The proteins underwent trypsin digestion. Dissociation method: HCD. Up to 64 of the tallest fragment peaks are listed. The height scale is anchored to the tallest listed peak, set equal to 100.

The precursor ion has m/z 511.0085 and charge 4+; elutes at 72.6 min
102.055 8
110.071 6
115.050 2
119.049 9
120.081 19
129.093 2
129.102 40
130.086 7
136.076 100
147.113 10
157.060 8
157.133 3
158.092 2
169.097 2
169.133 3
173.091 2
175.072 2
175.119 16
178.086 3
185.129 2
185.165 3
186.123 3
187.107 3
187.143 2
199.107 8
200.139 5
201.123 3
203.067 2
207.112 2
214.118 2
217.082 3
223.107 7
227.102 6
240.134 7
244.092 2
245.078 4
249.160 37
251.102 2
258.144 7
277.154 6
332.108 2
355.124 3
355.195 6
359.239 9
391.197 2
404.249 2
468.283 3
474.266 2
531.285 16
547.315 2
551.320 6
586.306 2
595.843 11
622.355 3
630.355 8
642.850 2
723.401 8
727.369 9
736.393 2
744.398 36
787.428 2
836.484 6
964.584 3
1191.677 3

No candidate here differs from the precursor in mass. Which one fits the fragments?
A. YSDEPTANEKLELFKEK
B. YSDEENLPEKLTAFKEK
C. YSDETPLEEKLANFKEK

The answer is YSDEENLPEKLTAFKEK, option B. Count of matched b and y ions: 4 for A, 10 for B and 6 for C.

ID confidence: firm
Assignments: 136.076 imm Y | 129.102 y1-H2O | 120.081 imm F | 595.843 y10^2 | 147.113 y1 | 723.401 y6 | 102.055 imm E | 130.086 y1-NH3 | 223.107 a2 | 258.144 y2-H2O | 355.195 internal PEK | 836.484 y7 | 551.320 y4 | 622.355 y5 | 468.283 internal LPEK | 964.584 y8 | 547.315 y9^2 | 251.102 b2 | 332.108 internal SDE | 404.249 y3